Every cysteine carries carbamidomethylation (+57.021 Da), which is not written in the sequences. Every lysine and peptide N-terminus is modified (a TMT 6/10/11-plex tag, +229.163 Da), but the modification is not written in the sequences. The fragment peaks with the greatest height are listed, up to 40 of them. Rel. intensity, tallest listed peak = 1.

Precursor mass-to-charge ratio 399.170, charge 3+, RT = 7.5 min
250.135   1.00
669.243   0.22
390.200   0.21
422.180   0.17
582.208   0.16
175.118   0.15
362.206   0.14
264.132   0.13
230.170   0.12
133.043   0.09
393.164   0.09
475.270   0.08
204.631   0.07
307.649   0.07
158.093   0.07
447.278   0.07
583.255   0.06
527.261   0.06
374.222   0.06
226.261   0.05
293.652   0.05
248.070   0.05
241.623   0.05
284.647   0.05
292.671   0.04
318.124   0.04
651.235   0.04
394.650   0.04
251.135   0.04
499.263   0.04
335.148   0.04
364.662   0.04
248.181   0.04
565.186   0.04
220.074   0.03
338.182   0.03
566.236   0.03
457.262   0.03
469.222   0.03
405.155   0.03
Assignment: CHSCSCR
How sure: 0.99
Competing matches: none in contention
Modified residues: only the fixed ones; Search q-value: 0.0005; Taxon: Homo sapiens; Order taken from the database: none
What each peak is:
- 175.118: y1
- 335.148: y2
- 422.180: y3
- 582.208: y4
- 669.243: y5
- 390.200: b1
- 527.261: b2
- 264.132: b2^2
- 307.649: b3^2
- 158.093: y1-17
- 318.124: y2-17
- 405.155: y3-17
- 565.186: y4-17
- 651.235: y5-18
- 394.650: y6-18^2
- 362.206: a1
- 499.263: a2
- 393.164: p-18^3
- 220.074: internal SC-28
- 248.070: internal SC
- 133.043: C(cam) immonium
- 230.170: cleaved tag

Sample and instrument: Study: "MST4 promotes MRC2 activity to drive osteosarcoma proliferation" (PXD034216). The sample material stems from Homo sapiens. Sample details: strain: SaOS-2; material: osteosarcoma cells; tmt mix: MST4 overexpression and empty vector control, three replicates each. Peptides were generated by digestion with trypsin. MS/MS on Orbitrap Fusion, fragmentation by HCD.